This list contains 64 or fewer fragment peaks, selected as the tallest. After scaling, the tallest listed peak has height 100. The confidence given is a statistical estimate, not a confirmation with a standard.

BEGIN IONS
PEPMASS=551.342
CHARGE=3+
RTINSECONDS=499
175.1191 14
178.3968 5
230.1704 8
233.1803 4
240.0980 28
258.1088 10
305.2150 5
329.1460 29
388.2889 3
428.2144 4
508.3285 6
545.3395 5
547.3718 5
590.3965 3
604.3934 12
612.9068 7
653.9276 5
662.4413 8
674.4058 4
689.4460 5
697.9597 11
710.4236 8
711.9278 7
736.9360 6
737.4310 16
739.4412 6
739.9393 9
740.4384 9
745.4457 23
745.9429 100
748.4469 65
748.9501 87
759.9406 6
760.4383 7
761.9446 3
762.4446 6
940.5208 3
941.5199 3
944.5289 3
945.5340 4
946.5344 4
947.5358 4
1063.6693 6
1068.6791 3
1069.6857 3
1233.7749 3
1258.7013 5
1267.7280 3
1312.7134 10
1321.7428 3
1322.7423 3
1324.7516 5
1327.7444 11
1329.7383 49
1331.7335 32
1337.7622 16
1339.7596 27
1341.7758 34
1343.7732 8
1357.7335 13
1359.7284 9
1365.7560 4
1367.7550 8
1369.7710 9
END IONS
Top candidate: [Acetyl]-SQAVNAK[TMTpro]K[TMTpro]R
Probability: 0.98
Intensity explained: 19% | Bond coverage: 5 of 8 | Protein: Small ribosomal subunit protein uS19 (RPS15, Q01855) | Location: 2-10
Ion assignments:
| m/z | ion |
|---|---|
| 175.1191 | y1 |
| 612.9068 | y5²⁺ |
| 662.4413 | y6²⁺ |
| 697.9597 | y7²⁺ |
| 508.3285 | y8³⁺ |
| 258.1088 | b2 |
| 329.1460 | b3 |
| 428.2144 | b4 |
| 590.3965 | y2-NH3 |
| 547.3718 | y4-NH3²⁺ |
| 604.3934 | y5-NH3²⁺ |
| 653.9276 | y6-NH3²⁺ |
| 689.4460 | y7-NH3²⁺ |
| 240.0980 | b2-H2O |
| 545.3395 | p-H2O³⁺ |
| 305.2150 | tag ion |

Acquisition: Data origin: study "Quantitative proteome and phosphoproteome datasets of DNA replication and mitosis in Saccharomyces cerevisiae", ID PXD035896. The biological source of the sample is Saccharomyces cerevisiae. Recorded for this sample: strain: W303; material: cells; genotype: wild type; medium: YEPD (yeast extract, peptone, glucose); method: TMT isobaric labelling. Enzymatic digestion was performed using trypsin. Ions fragmented via HCD.